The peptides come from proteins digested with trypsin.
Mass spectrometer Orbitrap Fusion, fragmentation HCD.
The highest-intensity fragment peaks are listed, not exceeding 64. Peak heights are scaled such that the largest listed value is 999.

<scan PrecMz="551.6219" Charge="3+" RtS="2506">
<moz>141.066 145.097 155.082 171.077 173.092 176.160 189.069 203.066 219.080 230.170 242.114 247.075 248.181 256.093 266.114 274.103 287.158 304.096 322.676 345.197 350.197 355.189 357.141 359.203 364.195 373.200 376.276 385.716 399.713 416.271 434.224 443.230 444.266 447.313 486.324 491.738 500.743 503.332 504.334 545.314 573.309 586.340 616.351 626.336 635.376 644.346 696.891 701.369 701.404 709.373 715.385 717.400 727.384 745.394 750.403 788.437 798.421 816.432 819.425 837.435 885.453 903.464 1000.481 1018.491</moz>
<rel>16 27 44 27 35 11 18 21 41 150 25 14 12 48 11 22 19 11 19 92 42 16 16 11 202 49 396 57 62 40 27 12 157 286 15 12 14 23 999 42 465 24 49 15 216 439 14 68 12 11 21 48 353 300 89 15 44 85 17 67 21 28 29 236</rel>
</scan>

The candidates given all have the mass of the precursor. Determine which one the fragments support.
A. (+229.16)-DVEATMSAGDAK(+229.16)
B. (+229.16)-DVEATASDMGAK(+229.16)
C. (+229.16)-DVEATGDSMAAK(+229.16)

B.

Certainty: 99%
Assignments: 145.097: int. AT-28; 155.082: int. AT-18; 173.092: int. AT; 189.069: int. MG; 203.066: int. SD; 219.080: int. DM-28; 230.170: intact tag; 247.075: int. DM; 256.093: int. ASD-18; 274.103: int. ASD; 304.096: int. DMG; 345.197: b1; 376.276: y1; 416.271: a2; 444.266: b2; 447.313: y2; 486.324: y3-18; 504.334: y3; 545.314: a3; 573.309: b3; 616.351: a4; 626.336: b4-18; 635.376: y4; 644.346: b4; 717.400: a5; 727.384: b5-18; 745.394: b5; 750.403: y5; 788.437: a6; 798.421: b6-18; 816.432: b6; 819.425: y6-18; 837.435: y6; 885.453: b7-18; 903.464: b7; 1000.481: b8-18; 1018.491: b8